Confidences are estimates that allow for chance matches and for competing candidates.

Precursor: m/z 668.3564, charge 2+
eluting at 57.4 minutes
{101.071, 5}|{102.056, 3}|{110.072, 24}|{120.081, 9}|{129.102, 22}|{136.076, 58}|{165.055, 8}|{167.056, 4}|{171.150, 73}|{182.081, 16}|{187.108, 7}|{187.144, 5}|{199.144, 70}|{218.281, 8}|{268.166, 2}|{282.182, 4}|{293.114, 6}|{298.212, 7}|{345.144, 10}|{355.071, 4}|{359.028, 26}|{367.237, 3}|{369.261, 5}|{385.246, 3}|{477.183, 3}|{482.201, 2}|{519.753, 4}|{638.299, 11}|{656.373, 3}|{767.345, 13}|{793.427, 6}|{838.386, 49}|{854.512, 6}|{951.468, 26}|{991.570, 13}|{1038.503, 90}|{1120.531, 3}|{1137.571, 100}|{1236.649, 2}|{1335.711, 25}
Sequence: VVVSLAERHYY
Match probability: 0.99
Chemical formula: C62H94N16O17
Calculated monoisotopic mass: 1334.6983 Da
Mass error: -0.0 ppm
Share of listed intensity explained: 84%
Cleavages seen: 10 of 10
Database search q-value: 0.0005
Protein: Cell division cycle protein 16 homolog (CDC16, Q13042)
Residues: 233-243
Protein's organism: Homo sapiens
Ions assigned: 102.056: immonium E; 110.072: immonium H; 136.076: immonium Y; 171.150: a2; 182.081: y1; 187.108: int. VS; 199.144: b2; 298.212: b3; 345.144: y2; 367.237: b4-H2O; 385.246: b4; 482.201: y3; 519.753: y8++; 638.299: y4; 767.345: y5; 838.386: y6; 854.512: b8; 951.468: y7; 991.570: b9; 1038.503: y8; 1120.531: y9-NH3; 1137.571: y9; 1236.649: y10; 1335.711: precursor

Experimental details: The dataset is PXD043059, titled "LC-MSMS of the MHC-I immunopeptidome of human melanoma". Source organism: Homo sapiens. Sample conditions: extract: MHC class I immunoprecipitated peptides. The spectra come from peptides that were not subjected to protease digestion. The instrument in this experiment was orbitrap.